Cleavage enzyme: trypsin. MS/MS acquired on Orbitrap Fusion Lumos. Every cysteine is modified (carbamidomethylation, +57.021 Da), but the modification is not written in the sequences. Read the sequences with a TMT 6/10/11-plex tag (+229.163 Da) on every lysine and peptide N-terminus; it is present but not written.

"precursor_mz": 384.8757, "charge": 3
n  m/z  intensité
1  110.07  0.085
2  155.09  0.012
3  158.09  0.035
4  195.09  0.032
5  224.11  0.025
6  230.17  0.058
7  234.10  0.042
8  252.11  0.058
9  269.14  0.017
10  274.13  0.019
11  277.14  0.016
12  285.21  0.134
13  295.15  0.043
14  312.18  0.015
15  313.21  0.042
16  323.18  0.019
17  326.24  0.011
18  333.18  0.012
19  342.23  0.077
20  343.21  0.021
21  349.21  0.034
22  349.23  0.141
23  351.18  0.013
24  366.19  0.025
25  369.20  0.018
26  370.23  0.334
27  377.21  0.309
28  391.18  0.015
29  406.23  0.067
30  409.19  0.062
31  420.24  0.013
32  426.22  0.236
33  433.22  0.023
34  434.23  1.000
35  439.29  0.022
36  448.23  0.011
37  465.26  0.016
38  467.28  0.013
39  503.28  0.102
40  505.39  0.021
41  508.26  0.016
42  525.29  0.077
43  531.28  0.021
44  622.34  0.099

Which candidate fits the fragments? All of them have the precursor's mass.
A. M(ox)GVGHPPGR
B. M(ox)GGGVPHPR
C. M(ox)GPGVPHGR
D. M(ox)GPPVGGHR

D
Ion matches (b and y): 2 for A, 2 for B, 5 for C and 8 for D.

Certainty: 0.99
Peak identities: 312.18 is y2, 369.20 is y3, 426.22 is y4, 525.29 is y5, 622.34 is y6, 377.21 is b1, 434.23 is b2, 531.28 is b3, 158.09 is y1-NH3, 295.15 is y2-NH3, 409.19 is y4-NH3, 508.26 is y5-NH3, 370.23 is b2-CH4SO, 467.28 is b3-CH4SO, 349.21 is a1, 406.23 is a2, 503.28 is a3, 195.09 is GH internal, 252.11 is GGH internal, 351.18 is VGGH internal, 448.23 is PVGGH internal, 110.07 is H immonium, 230.17 is whole tag